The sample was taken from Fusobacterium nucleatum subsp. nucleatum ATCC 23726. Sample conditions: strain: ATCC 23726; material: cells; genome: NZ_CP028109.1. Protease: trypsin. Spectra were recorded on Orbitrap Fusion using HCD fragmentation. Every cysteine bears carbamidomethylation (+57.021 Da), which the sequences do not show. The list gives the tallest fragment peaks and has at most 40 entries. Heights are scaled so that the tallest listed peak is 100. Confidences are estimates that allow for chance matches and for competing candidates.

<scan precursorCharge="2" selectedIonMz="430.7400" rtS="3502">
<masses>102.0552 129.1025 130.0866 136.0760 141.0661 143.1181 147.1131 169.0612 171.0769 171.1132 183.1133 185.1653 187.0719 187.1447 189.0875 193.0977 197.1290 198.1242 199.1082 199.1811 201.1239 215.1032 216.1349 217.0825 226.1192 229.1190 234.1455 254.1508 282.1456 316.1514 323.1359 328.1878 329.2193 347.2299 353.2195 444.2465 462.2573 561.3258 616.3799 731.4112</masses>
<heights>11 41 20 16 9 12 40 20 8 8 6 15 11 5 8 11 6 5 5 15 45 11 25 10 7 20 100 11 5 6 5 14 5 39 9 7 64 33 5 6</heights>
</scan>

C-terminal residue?
Lysine, written K.

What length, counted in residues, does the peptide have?
Peptide length = 8 residues.

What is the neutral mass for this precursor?
859.465 Da, where the mass equals 2 times (m/z − 1.00728).

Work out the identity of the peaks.
147.1131 = y1 +K; 234.1455 = y2 +S; 347.2299 = y3 +L; 462.2573 = y4 +D; 561.3258 = y5 +V; 187.0719 = b2 +EG; 129.1025 = y1-H2O; 130.0866 = y1-NH3; 216.1349 = y2-H2O; 329.2193 = y3-H2O; 444.2465 = y4-H2O; 169.0612 = b2-H2O; 282.1456 = b3-H2O; 102.0552 = a1; 143.1181 = int GL-CO; 171.1132 = int GL; 183.1133 = int LS-H2O; 201.1239 = int LS; 215.1032 = int VD; 229.1190 = int DL; 316.1514 = int DLS; 328.1878 = int LVD

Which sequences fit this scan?
EGLVDLSK (prob. 0.99)